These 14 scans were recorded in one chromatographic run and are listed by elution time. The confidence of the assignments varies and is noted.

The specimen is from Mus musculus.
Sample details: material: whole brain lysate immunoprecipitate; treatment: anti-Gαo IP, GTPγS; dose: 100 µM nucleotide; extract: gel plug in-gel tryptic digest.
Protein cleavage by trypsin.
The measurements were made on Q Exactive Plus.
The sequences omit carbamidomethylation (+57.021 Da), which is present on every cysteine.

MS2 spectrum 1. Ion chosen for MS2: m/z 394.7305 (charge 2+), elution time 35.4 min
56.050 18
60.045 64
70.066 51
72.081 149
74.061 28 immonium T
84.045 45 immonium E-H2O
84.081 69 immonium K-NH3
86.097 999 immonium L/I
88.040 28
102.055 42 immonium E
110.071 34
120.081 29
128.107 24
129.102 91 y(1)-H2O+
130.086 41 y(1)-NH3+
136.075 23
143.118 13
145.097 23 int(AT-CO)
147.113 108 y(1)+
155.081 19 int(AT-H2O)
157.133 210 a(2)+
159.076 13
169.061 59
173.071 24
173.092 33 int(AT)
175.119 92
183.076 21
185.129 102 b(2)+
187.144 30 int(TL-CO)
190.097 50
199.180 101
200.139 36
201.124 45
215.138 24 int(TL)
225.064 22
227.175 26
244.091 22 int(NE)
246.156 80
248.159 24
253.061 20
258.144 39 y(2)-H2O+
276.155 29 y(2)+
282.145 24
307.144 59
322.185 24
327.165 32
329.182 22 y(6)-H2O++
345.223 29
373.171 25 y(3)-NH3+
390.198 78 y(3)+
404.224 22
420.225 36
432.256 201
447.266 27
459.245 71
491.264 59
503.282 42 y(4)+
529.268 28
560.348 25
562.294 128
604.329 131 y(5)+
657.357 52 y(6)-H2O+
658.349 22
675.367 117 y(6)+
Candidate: LATLNEK
Match probability: 0.98
Modified residues: none
Precursor error: +3.1 ppm
Bonds covered: 6 of 6
From protein: Protein BRICK1 (Brk1, Q91VR8)
Species: Mus musculus

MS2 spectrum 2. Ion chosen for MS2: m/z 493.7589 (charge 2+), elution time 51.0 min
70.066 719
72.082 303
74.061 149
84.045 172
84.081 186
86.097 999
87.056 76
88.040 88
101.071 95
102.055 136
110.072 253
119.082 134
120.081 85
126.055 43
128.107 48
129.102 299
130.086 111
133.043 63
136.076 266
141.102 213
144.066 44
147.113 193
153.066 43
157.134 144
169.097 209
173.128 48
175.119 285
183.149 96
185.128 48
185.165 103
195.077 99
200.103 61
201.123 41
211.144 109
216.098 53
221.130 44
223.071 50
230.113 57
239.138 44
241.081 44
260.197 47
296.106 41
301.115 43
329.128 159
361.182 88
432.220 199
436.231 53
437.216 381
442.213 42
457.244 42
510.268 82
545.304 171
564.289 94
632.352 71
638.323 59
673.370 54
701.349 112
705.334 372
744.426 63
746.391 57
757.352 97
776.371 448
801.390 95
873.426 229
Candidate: no confident match

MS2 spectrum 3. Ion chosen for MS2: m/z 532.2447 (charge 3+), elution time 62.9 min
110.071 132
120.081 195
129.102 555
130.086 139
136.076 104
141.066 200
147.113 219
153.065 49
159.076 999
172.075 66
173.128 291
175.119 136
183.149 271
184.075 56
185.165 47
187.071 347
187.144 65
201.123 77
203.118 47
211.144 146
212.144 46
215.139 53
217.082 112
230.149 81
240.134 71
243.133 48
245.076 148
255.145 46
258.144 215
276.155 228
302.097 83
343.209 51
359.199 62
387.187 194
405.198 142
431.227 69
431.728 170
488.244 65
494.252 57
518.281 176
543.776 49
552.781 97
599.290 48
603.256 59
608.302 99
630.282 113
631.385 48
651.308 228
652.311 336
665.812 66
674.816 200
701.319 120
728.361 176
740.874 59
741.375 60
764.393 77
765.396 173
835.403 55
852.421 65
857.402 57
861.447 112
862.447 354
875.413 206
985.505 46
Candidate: no confident match

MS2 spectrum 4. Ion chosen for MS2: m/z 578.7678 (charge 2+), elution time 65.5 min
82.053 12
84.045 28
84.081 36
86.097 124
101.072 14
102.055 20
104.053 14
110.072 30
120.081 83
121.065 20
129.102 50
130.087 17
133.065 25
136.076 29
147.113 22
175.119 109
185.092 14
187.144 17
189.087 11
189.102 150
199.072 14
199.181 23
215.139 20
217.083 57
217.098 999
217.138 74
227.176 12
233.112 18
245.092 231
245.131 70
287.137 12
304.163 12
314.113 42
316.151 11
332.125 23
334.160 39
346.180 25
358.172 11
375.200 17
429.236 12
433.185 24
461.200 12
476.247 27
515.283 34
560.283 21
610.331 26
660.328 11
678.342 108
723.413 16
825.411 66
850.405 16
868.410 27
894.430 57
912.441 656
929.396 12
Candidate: unassigned

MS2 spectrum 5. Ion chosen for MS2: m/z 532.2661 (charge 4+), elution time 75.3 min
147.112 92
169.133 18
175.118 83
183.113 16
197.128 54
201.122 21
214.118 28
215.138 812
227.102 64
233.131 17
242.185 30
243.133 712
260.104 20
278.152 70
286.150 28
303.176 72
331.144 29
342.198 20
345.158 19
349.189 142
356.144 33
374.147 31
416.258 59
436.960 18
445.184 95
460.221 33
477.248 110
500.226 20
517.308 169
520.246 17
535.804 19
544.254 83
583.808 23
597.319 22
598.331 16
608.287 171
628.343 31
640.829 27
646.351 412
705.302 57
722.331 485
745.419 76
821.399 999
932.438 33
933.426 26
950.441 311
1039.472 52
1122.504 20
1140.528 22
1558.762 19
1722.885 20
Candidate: not identified
Some peaks fit a peptide that may have been co-isolated: LEVNMQAMK (2+, m/z 532.27): y(1)+ 147.112, b(2)+ 243.133, y(2)+ 278.152, y(3)+ 349.189, y(4)+ 477.248, y(5)+ 608.287, y(6)+ 722.331, y(7)+ 821.399, y(8)+ 950.441

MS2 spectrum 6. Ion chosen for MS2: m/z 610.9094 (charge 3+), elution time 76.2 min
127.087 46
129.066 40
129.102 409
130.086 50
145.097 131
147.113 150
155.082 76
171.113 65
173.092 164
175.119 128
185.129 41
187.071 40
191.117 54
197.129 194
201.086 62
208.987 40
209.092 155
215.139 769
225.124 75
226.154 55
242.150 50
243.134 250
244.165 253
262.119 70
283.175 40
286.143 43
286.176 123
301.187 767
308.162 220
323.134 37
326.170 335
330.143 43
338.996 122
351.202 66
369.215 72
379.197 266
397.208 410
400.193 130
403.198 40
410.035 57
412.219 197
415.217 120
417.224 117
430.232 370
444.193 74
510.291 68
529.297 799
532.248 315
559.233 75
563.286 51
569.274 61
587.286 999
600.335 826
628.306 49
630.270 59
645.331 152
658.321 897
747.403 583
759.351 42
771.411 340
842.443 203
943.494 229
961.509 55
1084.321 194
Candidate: none found

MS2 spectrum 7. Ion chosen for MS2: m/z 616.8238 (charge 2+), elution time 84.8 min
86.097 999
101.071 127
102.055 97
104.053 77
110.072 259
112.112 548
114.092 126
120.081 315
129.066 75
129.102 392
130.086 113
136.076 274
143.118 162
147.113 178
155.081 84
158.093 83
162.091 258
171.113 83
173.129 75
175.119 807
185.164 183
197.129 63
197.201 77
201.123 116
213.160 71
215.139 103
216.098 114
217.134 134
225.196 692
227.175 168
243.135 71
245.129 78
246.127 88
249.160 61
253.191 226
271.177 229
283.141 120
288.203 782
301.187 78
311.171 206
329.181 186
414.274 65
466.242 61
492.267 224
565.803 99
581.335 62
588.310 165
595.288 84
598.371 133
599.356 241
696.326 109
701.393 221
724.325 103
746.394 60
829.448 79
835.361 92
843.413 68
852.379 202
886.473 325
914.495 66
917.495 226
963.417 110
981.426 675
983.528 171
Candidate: not identified

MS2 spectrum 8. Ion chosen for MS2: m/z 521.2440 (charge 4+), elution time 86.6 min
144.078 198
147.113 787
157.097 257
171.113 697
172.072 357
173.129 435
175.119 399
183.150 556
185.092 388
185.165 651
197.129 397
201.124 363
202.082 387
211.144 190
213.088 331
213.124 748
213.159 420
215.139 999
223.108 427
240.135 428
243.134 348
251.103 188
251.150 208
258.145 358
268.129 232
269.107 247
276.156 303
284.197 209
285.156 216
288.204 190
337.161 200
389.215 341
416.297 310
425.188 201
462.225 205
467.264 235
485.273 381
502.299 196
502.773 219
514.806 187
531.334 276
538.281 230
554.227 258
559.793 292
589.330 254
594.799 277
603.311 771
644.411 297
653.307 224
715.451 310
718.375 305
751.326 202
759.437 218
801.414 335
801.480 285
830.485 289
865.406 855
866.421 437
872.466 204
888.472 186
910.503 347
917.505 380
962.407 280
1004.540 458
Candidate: no peptide assigned

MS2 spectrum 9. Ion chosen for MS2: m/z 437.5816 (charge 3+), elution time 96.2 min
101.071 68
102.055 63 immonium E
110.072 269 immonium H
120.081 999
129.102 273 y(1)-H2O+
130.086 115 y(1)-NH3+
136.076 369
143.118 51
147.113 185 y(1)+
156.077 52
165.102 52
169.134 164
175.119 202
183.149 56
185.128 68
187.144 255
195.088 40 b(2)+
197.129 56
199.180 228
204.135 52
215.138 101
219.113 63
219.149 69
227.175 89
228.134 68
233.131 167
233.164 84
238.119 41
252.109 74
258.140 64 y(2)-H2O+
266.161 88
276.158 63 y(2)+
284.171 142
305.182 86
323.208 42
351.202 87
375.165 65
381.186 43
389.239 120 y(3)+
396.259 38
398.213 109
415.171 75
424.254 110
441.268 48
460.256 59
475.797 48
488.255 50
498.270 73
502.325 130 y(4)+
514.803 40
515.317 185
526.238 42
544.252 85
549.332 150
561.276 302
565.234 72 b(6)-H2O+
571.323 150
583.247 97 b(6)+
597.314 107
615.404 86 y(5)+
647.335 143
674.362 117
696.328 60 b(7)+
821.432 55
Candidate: GHETSALLILEK
Match probability: 0.98
Modified residues: none
Precursor error: -0.9 ppm
Bonds covered: 7 of 11
From protein: Serine/threonine-protein phosphatase 6 regulatory ankyrin repeat subunit A (Ankrd28, Q505D1)
Species: Mus musculus
Likely co-fragmented peptide: M(ox)IGGLFIYNHK (3+, m/z 436.90): y(2)+ 284.171, y(3)+ 398.213, b(5)+ 488.255, y(4)+ 561.276, y(5)+ 674.362, y(6)+ 821.432

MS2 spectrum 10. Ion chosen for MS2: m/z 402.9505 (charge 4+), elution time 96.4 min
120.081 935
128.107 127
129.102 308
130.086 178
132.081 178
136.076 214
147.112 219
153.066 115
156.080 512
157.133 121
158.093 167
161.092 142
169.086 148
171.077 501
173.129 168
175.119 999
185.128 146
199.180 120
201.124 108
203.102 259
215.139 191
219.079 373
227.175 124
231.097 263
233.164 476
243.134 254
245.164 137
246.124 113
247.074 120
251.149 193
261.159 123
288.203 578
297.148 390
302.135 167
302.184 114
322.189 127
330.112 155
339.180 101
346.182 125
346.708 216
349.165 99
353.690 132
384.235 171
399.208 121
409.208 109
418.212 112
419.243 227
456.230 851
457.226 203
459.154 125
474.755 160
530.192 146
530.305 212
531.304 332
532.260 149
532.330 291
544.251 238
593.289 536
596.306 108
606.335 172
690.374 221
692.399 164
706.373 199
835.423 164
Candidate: no peptide assigned

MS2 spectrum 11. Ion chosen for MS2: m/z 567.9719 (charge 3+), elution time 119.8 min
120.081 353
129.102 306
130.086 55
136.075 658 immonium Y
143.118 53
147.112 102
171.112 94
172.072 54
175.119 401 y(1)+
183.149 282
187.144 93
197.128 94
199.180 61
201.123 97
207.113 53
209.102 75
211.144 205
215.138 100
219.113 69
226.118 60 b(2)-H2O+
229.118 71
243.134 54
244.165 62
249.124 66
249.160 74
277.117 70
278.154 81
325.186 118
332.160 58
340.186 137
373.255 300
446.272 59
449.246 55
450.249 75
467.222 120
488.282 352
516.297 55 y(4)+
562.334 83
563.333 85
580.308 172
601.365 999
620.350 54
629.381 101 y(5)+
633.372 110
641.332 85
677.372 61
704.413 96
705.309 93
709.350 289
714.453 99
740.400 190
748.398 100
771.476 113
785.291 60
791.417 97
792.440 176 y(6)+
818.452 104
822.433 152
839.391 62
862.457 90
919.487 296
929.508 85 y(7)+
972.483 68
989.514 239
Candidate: DKDTLSIHYLMLPR
Match probability: 0.70

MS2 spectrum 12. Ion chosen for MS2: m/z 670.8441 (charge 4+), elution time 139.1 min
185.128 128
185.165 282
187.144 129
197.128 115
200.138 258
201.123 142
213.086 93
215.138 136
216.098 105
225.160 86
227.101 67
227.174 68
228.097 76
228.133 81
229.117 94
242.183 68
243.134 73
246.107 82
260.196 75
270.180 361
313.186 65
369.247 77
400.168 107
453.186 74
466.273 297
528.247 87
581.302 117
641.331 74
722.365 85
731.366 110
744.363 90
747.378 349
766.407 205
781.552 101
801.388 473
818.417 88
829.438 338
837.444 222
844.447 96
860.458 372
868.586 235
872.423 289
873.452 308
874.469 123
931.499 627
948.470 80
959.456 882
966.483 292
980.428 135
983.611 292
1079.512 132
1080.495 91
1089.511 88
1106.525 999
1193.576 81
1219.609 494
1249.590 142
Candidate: unassigned

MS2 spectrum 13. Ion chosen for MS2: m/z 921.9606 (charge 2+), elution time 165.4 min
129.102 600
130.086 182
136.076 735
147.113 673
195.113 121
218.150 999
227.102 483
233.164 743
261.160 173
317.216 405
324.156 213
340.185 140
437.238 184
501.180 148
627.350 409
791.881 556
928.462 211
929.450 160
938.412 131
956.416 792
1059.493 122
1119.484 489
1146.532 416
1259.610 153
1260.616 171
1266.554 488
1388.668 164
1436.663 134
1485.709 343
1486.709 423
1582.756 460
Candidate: none found

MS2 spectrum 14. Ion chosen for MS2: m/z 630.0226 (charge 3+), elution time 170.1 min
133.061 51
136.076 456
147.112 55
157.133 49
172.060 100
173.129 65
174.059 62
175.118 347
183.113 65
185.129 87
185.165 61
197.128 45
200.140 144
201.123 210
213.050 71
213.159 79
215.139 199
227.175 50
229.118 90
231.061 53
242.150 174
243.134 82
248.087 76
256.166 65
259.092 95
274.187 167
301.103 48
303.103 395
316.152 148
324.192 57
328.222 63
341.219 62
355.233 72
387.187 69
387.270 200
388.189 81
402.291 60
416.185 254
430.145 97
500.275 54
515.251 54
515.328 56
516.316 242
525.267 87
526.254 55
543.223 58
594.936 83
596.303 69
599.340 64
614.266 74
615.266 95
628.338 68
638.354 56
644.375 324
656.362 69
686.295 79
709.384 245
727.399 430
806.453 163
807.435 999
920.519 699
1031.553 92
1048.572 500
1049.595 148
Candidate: no peptide assigned